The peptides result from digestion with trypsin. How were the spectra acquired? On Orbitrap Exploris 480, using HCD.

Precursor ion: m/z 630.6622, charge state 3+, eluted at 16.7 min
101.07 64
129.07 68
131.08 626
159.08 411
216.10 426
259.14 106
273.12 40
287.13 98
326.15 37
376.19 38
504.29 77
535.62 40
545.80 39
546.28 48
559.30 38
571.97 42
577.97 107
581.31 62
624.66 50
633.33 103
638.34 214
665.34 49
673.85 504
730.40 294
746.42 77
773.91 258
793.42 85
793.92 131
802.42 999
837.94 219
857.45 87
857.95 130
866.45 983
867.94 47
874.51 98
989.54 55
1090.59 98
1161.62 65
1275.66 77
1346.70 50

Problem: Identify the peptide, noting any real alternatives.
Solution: SAGAGSLANATDKIEKNSR, almost certain

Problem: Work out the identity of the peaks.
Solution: 802.42 y15++; 866.45 y17++; 131.08 a2+; 673.85 y12++; 216.10 b3+; 159.08 b2+; 730.40 y13++; 773.91 y14++; 837.94 y16++; 638.34 y11++; 793.92 y15-NH3++; 857.95 y17-NH3++; 577.97 y17+++; 259.14 a4+; 633.33 y5+; 874.51 y7+; 1090.59 y9+; 287.13 b4+; 857.45 y17-H2O++; 793.42 y15-H2O++; 1275.66 y11+; 504.29 y4+; 746.42 y6+; 129.07 int. AG; 1161.62 y10+; 101.07 int. AG-CO; 581.31 y10++; 989.54 y8+; 1346.70 y12+; 624.66 precursor-H2O+++; 665.34 y12-NH3++; 273.12 int. GAGS; 545.80 y9++; 376.19 y3+; 326.15 b5-H2O+